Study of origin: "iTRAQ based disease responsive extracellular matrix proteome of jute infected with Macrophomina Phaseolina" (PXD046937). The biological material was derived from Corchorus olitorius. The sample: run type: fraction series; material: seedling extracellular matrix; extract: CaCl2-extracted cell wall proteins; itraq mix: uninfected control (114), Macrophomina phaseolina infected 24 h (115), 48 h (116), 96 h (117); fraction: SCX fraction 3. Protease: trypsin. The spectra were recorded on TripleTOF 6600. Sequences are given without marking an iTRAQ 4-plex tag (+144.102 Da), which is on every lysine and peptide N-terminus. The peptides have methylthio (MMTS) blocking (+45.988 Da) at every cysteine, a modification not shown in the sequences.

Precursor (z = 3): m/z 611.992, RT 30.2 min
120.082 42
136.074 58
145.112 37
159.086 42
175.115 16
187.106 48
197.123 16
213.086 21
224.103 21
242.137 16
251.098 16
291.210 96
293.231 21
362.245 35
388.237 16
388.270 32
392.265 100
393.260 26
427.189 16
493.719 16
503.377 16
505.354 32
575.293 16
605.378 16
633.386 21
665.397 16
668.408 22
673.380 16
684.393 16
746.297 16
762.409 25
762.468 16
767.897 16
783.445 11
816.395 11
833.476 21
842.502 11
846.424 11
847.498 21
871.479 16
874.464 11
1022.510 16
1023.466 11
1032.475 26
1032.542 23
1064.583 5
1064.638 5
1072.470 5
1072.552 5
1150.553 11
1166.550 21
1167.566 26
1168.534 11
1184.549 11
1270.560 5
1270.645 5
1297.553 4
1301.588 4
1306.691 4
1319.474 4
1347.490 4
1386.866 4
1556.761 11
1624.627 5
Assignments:
291.210  y1
392.265  y2
505.354  y3
668.408  y4
783.445  y5
1072.552  y8
633.386  b3
762.409  b4
833.476  b5
1166.550  b8
1184.549  y9-NH3
605.378  a3
136.074  Imm-Y
Top hit: SKEEAMSDYITK 99%
Modified residues: only the fixed ones
Matched intensity: 34%
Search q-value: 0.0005
Source protein: Acyl-CoA-binding protein, ACBP (COLO4_37232, A0A1R3G2U3)
Protein's organism: Corchorus olitorius
Measured neutral mass: 1832.954 Da